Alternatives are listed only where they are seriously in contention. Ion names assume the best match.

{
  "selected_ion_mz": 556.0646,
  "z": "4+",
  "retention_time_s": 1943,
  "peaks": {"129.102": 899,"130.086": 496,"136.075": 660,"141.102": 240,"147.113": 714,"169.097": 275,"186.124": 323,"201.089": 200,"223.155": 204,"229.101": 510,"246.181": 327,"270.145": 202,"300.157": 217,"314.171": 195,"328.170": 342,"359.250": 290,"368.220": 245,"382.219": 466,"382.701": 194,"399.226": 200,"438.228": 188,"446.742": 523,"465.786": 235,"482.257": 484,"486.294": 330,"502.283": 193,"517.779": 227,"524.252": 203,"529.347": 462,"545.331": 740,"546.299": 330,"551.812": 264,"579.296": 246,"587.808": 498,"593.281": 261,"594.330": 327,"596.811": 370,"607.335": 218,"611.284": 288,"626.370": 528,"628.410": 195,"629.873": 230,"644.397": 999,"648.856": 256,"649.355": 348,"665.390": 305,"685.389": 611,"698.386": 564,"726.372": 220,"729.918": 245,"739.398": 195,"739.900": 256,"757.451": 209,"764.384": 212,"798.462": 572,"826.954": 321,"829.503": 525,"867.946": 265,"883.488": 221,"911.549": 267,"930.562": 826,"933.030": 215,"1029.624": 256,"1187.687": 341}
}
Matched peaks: {"y(1)": 147.113, "y(2)": 246.181, "y(5)": 545.331, "y(6)": 644.397, "y(8)": 930.562, "y(8) 2+": 465.786, "y(9)": 1029.624, "y(11)": 1187.687, "y(12) 2+": 629.873, "y(13) 2+": 665.390, "y(14) 2+": 729.918, "y(16) 2+": 826.954, "y(17) 2+": 883.488, "y(18) 2+": 933.030, "y(20) 3+": 698.386, "b(6)": 626.370, "b(7) 2+": 382.219, "b(8) 2+": 446.742, "b(9) 2+": 482.257, "b(10) 2+": 517.779, "b(12) 2+": 596.811, "y(1)-H2O": 129.102, "y(1)-NH3": 130.086, "b(8)-NH3 2+": 438.228, "b(12)-H2O 2+": 587.808, "p-NH3 4+": 551.812, "int(EA)": 201.089, "int(PM)": 229.101, "int(GEL)": 300.157, "int(PMV)": 328.170, "int(VGEL)": 399.226}
First choice: KPMVLGHEAAGTVTK[Carbamidomethyl]VGELVK (likely)

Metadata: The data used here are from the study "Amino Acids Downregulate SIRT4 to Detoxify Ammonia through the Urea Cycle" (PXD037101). Organism(s): Mus musculus. Sample conditions: material: liver; extract: carbamyl-lysine peptide immunoenrichment. Digestion enzyme: trypsin. Fragmentation by HCD; spectra measured on Orbitrap Fusion Lumos.